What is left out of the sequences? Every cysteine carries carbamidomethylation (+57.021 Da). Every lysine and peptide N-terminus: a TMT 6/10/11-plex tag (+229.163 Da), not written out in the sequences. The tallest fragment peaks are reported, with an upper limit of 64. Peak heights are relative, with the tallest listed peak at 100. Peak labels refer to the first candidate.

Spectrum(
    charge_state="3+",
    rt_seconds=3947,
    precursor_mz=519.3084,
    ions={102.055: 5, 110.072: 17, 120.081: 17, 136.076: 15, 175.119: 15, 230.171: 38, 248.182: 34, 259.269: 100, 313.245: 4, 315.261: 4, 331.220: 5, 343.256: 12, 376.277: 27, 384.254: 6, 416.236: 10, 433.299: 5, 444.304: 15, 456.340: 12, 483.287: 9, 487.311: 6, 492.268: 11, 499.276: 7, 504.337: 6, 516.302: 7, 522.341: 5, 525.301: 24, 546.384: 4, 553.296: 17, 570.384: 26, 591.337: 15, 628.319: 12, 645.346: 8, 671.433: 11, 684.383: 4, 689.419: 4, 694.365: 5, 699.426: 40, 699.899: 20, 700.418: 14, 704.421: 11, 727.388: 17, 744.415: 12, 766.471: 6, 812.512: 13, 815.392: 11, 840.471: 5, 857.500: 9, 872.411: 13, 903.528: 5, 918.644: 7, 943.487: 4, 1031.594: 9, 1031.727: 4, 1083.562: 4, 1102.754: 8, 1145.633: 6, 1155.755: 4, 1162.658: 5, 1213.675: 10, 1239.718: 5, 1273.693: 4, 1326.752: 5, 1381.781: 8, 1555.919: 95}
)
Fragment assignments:
175.119 y(1)
331.220 y(2)
516.302 y(4)
645.346 y(5)
744.415 y(6)
857.500 y(7)
1213.675 y(10)
343.256 b(1)
456.340 b(2)
570.384 b(3)
699.426 b(4)
812.512 b(5)
499.276 y(4)-NH3
628.319 y(5)-NH3
727.388 y(6)-NH3
840.471 y(7)-NH3
1083.562 y(9)-NH3
315.261 a(1)
671.433 a(4)
1555.919 precursor
102.055 immonium E
230.171 whole tag
Hits: {"LLNEIVENARR": 0.99}
Modifications: only the fixed ones | Calculated mass: 1554.9045 Da | Intensity explained: 42% | Neutral mass: 1554.903 Da | Residues whose order the peaks leave open: N8-A9

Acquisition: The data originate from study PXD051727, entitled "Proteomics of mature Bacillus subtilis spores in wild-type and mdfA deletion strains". The sample originates from Bacillus subtilis PY79. Sample conditions: strain: PY79; material: mature spores; extract: high pH reversed-phase peptide fraction; fraction: 6. Proteolytic enzyme: trypsin. MS/MS acquired on Orbitrap Fusion.